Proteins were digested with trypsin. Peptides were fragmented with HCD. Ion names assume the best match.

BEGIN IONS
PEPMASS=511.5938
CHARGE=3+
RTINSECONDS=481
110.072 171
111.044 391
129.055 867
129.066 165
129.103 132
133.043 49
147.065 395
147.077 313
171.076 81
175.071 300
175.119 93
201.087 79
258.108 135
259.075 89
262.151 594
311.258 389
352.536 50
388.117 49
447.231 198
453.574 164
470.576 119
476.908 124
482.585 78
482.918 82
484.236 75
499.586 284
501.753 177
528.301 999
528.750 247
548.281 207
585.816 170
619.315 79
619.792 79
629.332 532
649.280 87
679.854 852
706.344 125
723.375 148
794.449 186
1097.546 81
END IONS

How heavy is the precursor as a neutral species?
The m/z less the proton mass (1.00728), all multiplied by 3, is 1531.760 Da.

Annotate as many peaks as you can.
147.08: a2 | 175.07: b2 | 175.12: y1 | 258.11: b3-H2O | 262.15: y2 | 453.57: y12^3 | 482.59: y13^3 | 482.92: y13^3 isotope | 528.30: y9^2 | 585.82: y10^2 | 629.33: y11^2 | 679.85: y12^2 | 723.38: y13^2

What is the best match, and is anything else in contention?
1. SSTSDPSRKPLDSR 99%